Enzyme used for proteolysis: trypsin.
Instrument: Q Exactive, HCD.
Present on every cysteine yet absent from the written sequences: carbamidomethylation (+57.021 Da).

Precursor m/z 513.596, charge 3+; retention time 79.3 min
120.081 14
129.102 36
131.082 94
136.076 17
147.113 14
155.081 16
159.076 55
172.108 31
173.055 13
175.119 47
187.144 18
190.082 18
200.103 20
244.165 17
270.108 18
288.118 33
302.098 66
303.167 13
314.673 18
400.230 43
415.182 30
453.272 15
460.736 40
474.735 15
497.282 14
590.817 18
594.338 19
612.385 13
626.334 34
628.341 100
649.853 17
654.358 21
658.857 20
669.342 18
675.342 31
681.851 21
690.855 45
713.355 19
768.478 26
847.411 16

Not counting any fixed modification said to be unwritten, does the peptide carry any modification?
Yes. To report: oxidation on M5.

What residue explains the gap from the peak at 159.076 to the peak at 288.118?
The spacing of 129.042 matches glutamate (E), whose residue mass is 129.043.

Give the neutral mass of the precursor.
(m/z − 1.00728) × 3 = 1537.766 Da.

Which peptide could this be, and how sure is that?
{"SAEAM(ox)GAHGVVLPQR": "99%"}

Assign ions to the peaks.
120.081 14 n/a
129.102 36 n/a
131.082 94 a2
136.076 17 n/a
147.113 14 n/a
155.081 16 n/a
159.076 55 b2
172.108 31 n/a
173.055 13 n/a
175.119 47 y1
187.144 18 n/a
190.082 18 n/a
200.103 20 n/a
244.165 17 n/a
270.108 18 b3-H2O
288.118 33 b3
302.098 66 n/a
303.167 13 n/a
314.673 18 n/a
400.230 43 y3
415.182 30 n/a
453.272 15 y8++
460.736 40 n/a
474.735 15 n/a
497.282 14 n/a
590.817 18 y11++
594.338 19 y12-CH4SO++
612.385 13 y5
626.334 34 y12++
628.341 100 n/a
649.853 17 n/a
654.358 21 n/a
658.857 20 y13-CH4SO++
669.342 18 n/a
675.342 31 n/a
681.851 21 y13-H2O++
690.855 45 y13++
713.355 19 n/a
768.478 26 y7
847.411 16 n/a

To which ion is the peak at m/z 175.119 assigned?
The peak at m/z 175.119 belongs to y1, i.e. the last residue (R), charge 1+.

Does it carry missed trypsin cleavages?
None present.